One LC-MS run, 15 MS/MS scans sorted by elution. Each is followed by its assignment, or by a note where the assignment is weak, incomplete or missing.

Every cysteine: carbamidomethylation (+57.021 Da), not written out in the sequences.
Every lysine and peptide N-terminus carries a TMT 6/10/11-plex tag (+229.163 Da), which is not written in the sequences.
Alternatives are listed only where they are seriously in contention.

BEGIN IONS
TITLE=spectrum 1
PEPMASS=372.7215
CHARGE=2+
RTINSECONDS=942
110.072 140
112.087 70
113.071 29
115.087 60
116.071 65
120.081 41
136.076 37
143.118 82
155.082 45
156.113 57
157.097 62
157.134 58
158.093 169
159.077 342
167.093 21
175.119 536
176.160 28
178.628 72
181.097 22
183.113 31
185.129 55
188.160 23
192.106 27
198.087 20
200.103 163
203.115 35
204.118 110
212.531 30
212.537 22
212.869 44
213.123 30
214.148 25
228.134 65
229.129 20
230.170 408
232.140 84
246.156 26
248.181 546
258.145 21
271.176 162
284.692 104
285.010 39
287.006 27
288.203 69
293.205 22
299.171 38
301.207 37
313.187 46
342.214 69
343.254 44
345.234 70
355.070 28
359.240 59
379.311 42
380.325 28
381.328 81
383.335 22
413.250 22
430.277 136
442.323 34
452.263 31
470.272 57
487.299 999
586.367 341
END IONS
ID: no peptide assigned

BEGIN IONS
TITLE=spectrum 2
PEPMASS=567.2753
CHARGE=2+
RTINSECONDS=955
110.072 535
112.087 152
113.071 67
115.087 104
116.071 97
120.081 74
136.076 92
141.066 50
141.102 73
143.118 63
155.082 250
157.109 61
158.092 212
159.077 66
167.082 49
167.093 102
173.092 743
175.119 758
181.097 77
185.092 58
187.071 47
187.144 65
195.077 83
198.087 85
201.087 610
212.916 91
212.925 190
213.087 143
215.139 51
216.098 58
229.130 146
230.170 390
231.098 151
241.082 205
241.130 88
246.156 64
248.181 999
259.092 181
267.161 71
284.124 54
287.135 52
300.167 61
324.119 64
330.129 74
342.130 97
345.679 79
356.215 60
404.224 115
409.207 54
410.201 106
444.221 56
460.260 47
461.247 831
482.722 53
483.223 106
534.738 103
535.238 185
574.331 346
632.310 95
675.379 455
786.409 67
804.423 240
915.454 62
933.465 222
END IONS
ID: no peptide assigned

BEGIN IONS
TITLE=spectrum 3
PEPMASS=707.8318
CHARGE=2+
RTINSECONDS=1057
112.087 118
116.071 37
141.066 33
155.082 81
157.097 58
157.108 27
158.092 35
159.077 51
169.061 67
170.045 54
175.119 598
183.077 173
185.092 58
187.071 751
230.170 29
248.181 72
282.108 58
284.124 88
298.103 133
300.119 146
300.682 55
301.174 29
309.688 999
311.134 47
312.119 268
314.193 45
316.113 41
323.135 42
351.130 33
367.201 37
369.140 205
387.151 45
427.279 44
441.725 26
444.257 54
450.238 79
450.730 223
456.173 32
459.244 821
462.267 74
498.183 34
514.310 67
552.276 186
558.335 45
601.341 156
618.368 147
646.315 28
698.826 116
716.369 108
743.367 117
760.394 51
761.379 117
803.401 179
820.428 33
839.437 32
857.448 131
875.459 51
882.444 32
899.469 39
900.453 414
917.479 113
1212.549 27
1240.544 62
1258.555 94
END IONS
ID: unassigned

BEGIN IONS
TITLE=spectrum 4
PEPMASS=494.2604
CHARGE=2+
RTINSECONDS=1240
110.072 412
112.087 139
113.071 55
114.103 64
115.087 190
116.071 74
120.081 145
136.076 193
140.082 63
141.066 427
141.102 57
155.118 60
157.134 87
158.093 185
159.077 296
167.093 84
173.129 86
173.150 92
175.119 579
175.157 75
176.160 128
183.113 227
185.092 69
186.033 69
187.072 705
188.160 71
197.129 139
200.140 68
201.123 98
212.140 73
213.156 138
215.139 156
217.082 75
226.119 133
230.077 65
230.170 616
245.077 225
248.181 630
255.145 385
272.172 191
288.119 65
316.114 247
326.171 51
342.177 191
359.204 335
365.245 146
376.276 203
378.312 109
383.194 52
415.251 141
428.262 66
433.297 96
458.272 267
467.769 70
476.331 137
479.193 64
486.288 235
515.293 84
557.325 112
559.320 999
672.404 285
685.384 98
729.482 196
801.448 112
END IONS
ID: not identified

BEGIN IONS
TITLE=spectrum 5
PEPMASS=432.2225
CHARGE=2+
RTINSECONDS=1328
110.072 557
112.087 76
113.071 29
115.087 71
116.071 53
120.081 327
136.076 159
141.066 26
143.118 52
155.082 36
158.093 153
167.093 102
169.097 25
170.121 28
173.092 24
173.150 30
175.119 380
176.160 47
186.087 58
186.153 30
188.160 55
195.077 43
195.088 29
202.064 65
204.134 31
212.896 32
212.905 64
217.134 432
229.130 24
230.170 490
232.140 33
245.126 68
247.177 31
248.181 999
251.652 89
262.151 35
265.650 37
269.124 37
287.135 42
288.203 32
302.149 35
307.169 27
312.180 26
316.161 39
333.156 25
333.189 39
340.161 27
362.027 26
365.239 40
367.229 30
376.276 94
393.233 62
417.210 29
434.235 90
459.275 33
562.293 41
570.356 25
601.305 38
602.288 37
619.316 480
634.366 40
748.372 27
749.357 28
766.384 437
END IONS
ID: none found

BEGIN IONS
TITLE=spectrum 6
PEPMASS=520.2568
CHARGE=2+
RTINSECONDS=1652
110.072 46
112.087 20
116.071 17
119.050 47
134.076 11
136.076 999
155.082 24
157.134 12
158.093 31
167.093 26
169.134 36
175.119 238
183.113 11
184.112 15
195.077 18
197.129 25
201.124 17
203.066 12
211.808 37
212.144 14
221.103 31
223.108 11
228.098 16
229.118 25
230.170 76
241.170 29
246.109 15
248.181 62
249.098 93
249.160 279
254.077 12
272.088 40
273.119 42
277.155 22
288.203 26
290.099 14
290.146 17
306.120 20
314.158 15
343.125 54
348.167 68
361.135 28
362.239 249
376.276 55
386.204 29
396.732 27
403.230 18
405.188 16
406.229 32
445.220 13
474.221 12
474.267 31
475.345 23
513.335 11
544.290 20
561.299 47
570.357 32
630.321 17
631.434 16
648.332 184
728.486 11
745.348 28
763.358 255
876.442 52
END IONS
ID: no confident match

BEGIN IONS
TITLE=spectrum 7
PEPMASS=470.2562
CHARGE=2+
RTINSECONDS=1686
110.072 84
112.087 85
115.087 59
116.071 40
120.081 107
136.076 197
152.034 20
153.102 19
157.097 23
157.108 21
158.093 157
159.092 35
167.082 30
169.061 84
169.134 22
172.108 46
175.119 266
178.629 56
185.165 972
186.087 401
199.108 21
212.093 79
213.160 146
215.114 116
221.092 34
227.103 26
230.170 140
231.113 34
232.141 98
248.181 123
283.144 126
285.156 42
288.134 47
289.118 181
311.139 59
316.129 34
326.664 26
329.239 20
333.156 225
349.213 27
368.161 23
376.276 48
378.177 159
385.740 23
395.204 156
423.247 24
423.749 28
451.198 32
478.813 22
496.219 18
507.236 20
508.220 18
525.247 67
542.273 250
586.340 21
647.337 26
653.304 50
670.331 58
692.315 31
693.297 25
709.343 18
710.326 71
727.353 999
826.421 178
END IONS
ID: none found

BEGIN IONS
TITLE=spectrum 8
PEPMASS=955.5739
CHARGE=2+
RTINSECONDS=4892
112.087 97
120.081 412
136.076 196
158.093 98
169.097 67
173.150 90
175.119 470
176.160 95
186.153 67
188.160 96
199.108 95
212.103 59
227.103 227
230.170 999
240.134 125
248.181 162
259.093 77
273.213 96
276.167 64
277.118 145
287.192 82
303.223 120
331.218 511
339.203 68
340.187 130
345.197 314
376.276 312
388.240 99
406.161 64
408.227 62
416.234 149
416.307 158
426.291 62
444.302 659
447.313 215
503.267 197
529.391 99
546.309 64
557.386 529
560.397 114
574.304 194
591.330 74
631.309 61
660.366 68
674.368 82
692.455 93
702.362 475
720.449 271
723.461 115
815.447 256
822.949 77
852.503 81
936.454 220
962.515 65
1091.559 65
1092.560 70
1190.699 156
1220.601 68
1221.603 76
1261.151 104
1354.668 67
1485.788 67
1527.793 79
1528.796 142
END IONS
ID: TIIYPAAVEYLAK - 99%
PTMs: only the fixed ones
Chemical formula: C86[13C]8H150N16[15N]2O23
Backbone bonds with an ion: 9 of 12
Assignments:
mz,ion
136.076,immonium Y
230.170,cleaved tag
240.134,int. PAA
303.223,a1
331.218,b1
339.203,int. PAAV
376.276,y1
416.307,a2
426.291,b2-H2O
444.302,b2
447.313,y2
529.391,a3
557.386,b3
560.397,y3
631.309,int. PAAVEY
692.455,a4
720.449,b4
723.461,y4
852.503,y5
1190.699,y9
Probable co-eluting peptide: DASAQLFEEVPELLRPGGNAYTTR, charge 3, m/z 955.17; its peaks: y1 175.119, y2 276.167, b2 416.234, b3 503.267, b4 574.304, b5 702.362, b6 815.447, y9 936.454, b7 962.515, b8 1091.559, y10 1092.560, b9 1220.601

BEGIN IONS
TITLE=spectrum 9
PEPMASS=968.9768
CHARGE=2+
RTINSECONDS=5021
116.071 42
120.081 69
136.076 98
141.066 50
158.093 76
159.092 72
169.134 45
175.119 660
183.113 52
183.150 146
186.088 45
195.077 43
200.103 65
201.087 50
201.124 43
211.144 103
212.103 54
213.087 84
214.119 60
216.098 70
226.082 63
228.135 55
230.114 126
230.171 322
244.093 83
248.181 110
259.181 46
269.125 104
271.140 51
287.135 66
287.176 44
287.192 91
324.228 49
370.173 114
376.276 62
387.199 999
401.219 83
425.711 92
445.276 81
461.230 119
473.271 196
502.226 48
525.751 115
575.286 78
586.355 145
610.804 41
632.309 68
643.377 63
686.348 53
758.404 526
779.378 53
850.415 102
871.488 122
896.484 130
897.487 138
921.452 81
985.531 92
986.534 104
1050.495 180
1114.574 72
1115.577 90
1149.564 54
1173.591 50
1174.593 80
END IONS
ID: AESDFAAEVAAQAAAAQS - 90%
PTMs: only the fixed ones
Chemical formula: C79[13C]4H130N21[15N]O31
Backbone bonds with an ion: 6 of 17
Assignments:
mz,ion
120.081,immonium F
216.098,y2-H2O
230.171,cleaved tag
287.135,y3-H2O
632.309,b4
779.378,b5
850.415,b6
921.452,b7
1050.495,b8
1149.564,b9
Probable co-eluting peptide: GWIGDINETQGTQVNYPILADPDR, charge 3, m/z 967.82; its peaks: y1 175.119, y3 387.199, b2 473.271, y4 502.226, b3 586.355, b4 643.377, y6 686.348, b5 758.404, b6 871.488, y8 896.484, b7 985.531, b8 1114.574, y10 1173.591

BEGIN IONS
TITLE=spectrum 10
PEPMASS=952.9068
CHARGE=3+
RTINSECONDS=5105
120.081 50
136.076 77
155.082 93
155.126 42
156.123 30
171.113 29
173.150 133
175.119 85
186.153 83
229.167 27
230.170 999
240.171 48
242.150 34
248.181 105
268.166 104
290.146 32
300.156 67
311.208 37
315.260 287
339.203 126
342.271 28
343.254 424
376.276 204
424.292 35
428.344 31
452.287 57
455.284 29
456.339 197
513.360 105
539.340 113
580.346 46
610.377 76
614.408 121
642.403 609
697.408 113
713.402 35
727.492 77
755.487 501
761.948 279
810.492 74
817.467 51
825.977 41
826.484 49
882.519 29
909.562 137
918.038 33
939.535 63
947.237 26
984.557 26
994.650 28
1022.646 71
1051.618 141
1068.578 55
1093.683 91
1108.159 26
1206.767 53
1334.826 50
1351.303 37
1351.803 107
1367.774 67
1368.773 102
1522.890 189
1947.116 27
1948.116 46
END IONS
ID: no confident match

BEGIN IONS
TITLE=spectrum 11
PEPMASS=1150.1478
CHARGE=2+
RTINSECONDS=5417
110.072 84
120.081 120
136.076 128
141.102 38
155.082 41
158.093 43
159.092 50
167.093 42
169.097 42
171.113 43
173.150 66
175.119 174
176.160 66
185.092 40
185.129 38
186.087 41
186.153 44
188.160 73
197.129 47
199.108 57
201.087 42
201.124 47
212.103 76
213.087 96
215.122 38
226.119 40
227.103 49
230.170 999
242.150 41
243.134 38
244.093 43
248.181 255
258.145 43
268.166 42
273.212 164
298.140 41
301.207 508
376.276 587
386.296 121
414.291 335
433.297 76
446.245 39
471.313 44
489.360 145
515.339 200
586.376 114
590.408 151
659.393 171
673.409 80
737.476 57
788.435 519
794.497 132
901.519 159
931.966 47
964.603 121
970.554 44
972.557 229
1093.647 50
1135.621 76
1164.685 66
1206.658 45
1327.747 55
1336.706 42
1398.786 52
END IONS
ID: AITASDIAYAEGLGFTIK - 99%
PTMs: only the fixed ones
Chemical formula: C100[13C]8H173N21[15N]2O31
Backbone bonds with an ion: 16 of 17
Assignments:
mz,ion
120.081,immonium F
136.076,immonium Y
171.113,int. GL
185.129,int. IA
201.087,int. AE
230.170,cleaved tag
273.212,a1
301.207,b1
376.276,y1
386.296,a2
414.291,b2
489.360,y2
515.339,b3
586.376,b4
590.408,y3
673.409,b5
737.476,y4
788.435,b6
794.497,y5
901.519,b7
964.603,y7
972.557,b8
1093.647,y8
1135.621,b9
1164.685,y9
1206.658,b10
1327.747,y10
1398.786,y11

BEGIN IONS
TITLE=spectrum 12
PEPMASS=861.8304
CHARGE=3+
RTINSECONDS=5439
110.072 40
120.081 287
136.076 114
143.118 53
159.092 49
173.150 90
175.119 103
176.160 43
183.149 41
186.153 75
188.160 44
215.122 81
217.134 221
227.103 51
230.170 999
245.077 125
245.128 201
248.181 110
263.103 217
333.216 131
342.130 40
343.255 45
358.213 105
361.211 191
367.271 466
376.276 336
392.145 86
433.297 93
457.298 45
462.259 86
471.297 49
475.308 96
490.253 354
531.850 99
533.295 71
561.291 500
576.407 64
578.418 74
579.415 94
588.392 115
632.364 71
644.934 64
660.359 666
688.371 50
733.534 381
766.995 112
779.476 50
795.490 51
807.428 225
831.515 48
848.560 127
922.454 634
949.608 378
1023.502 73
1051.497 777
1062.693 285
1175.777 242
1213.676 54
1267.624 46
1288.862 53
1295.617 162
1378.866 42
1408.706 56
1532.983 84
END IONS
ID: MEAVFDEPFILITDKK - 99%
PTMs: only the fixed ones
Chemical formula: C112[13C]12H198N21[15N]3O32S
Backbone bonds with an ion: 14 of 15
Assignments:
mz,ion
120.081,immonium F
217.134,int. PF-CO
227.103,int. EP
230.170,cleaved tag
245.077,int. DE
245.128,int. PF
263.103,int. FD
333.216,a1
342.130,int. DEP
358.213,int. PFI
361.211,b1
367.271,y2^2
376.276,y1
392.145,int. FDE
462.259,a2
471.297,int. PFIL
475.308,y4^2
490.253,b2
531.850,y5^2
533.295,a3
561.291,b3
588.392,y6^2
632.364,a4
644.934,y7^2
660.359,b4
733.534,y2
766.995,y9^2
807.428,b5
831.515,y10^2
848.560,y3
922.454,b6
949.608,y4
1023.502,a7
1051.497,b7
1062.693,y5
1175.777,y6
1267.624,a9
1288.862,y7
1295.617,b9
1408.706,b10
1532.983,y9

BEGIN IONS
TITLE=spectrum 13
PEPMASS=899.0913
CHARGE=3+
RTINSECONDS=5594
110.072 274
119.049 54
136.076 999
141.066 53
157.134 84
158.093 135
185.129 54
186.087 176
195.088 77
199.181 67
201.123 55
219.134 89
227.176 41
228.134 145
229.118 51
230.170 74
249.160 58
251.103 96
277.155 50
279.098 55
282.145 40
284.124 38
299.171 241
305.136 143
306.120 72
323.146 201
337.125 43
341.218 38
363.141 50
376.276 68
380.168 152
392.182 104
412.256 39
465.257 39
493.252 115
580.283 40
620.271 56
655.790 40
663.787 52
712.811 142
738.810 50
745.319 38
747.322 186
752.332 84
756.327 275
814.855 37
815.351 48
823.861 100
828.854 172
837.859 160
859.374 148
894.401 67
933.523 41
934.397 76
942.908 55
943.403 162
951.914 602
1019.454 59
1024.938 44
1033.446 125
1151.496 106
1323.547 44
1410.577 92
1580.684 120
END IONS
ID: no reliable match

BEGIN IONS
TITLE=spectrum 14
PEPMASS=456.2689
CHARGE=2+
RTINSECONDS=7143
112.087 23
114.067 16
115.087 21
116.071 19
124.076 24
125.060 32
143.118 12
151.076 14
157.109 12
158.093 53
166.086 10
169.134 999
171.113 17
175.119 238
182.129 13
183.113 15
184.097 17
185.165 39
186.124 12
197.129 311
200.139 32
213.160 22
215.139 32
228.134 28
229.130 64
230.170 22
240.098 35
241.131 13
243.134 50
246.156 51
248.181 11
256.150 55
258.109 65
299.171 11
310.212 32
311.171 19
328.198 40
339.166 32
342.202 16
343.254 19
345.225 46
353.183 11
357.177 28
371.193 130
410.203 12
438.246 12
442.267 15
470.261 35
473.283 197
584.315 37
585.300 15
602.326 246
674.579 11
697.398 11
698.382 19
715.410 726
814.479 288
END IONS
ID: no peptide assigned

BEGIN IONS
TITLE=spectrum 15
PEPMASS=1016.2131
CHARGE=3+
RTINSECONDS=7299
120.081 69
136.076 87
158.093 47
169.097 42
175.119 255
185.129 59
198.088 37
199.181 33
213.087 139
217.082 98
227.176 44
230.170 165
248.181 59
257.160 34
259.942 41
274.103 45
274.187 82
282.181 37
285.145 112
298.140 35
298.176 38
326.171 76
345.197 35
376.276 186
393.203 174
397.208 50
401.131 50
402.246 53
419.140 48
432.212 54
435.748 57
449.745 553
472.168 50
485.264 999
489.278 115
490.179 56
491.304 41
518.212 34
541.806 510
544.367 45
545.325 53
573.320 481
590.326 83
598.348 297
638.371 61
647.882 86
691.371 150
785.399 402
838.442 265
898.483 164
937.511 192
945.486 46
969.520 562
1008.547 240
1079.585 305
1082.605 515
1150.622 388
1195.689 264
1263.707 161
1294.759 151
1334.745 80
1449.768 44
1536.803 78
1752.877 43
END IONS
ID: ASGQPDLALIVSESDAIAAAVFTTSQVR - 99%
PTMs: only the fixed ones
Chemical formula: C130[13C]4H221N34[15N]O45
Backbone bonds with an ion: 22 of 27
Assignments:
mz,ion
120.081,immonium F
158.093,y1-NH3
175.119,y1
185.129,int. LA
199.181,int. LI-CO
213.087,int. PD
217.082,int. SE
227.176,int. LI
230.170,cleaved tag
257.160,y2-NH3
274.103,int. SDA
274.187,y2
326.171,int. PDL
397.208,int. PDLA
402.246,y3
419.140,int. SESD
489.278,y4
545.325,a4
573.320,b4
590.326,y5
691.371,y6
785.399,b6
838.442,y7
898.483,b7
937.511,y8
969.520,b8
1008.547,y9
1079.585,y10
1082.605,b9
1150.622,y11
1195.689,b10
1263.707,y12
1294.759,b11
1334.745,y13
1449.768,y14
1536.803,y15
1752.877,y17

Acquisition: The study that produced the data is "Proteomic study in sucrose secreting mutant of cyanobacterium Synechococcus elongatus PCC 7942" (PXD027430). Sample source (organism): Synechococcus elongatus PCC 7942 = FACHB-805. Experimental condition: strain: PCC 7942. enzyme=trypsin. Recorded on Q Exactive HF.